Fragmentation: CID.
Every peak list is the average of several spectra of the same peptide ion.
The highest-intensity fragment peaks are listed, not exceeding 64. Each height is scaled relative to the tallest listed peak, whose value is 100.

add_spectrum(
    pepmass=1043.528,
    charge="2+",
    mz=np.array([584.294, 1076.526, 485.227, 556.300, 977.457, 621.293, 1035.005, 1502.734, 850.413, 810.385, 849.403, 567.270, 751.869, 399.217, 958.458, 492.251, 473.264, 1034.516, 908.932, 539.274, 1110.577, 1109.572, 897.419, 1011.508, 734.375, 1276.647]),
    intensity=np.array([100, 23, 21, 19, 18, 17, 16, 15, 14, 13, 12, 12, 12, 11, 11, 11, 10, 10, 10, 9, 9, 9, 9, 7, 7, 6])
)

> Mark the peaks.
399.217 = b4 | 492.251 = y4 | 556.300 = a6 | 567.270 = b6-NH3 | 584.294 = b6 | 621.293 = y5 | 734.375 = y6 | 751.869 = y13++ | 810.385 = b8 | 849.403 = y7 | 897.419 = b9 | 908.932 = y16++ | 958.458 = y17++ | 977.457 = y8 | 1034.516 = precursor-H2O++ | 1035.005 = precursor-NH3++ | 1076.526 = y9 | 1109.572 = b11 | 1110.577 = b11 isotope | 1276.647 = y11 | 1502.734 = y13

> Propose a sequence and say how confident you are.
  VAVEGQPESIVQDIESMVR 0.99